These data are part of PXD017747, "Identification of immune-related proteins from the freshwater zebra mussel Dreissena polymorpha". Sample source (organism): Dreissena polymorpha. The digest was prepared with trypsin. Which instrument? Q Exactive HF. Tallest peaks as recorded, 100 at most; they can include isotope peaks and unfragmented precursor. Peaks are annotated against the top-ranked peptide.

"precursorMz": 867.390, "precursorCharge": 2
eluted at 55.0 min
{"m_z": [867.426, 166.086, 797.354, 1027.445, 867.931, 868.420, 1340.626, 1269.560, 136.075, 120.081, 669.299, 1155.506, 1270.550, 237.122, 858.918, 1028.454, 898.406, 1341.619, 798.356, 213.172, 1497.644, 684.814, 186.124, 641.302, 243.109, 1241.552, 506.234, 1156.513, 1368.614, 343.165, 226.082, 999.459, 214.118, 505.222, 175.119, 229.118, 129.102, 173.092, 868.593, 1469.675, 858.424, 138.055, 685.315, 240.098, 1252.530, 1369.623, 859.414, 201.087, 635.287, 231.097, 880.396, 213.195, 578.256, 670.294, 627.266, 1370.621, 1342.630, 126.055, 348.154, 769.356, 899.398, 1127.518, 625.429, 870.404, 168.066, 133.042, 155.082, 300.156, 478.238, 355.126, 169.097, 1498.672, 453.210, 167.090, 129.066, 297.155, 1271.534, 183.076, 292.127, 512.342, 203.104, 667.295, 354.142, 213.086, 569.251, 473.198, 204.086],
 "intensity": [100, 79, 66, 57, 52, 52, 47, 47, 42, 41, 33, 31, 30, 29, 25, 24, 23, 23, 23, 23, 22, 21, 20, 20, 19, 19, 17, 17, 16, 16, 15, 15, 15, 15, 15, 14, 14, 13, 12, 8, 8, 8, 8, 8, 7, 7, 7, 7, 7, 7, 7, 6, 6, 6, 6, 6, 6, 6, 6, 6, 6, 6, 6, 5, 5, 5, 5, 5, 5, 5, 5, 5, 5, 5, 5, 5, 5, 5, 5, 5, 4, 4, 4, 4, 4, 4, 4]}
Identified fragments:
| m/z | ion |
|---|---|
| 166.09 | y1 +F |
| 237.12 | y2 +A |
| 506.23 | b4 |
| 669.30 | b5 +Y |
| 797.35 | b6 +Q |
| 898.41 | b7 +T |
| 1027.45 | b8 +E |
| 1155.51 | b9 +Q |
| 578.26 | b9^2 |
| 1269.56 | b10 +N |
| 635.29 | b10^2 |
| 1368.61 | b11 +V |
| 684.81 | b11^2 |
| 1497.64 | b12 +E |
| 348.15 | y3-H2O |
| 880.40 | b7-H2O |
| 505.22 | b8-H2O^2 |
| 569.25 | b9-H2O^2 |
| 1252.53 | b10-NH3 |
| 478.24 | a4 |
| 641.30 | a5 |
| 769.36 | a6 |
| 870.40 | a7 |
| 1241.55 | a10 |
| 1340.63 | a11 |
| 173.09 | internal-EA-CO |
| 183.08 | internal-EA-H2O |
| 186.12 | internal-NV-CO |
| 201.09 | internal-EA |
| 203.10 | internal-TE-CO |
| 213.09 | internal-TE-H2O |
| 214.12 | internal-NV |
| 229.12 | internal-VE |
| 231.10 | internal-TE |
| 243.11 | internal-QN |
| 292.13 | internal-YQ |
| 300.16 | internal-VEA |
| 473.20 | internal-TEQN |
| 120.08 | Imm-F |
| 136.08 | Imm-Y |
| 167.09 | y1 13C |
| 685.32 | b11^2 13C |
| 798.36 | b6 13C |
| 1028.45 | b8 13C |
| 1156.51 | b9 13C |
| 1341.62 | a11 13C |
| 1342.63 | a11 13C2 |
| 1369.62 | b11 13C |
| 1370.62 | b11 13C2 |
Proposed peptide: ARDYYQTEQNVEAF (almost certain)
Modifications: none | Elemental formula: C76H108N20O27 | Matched intensity: 64% | Species: Dreissena polymorpha | Residues the ladder does not order: A1-Y4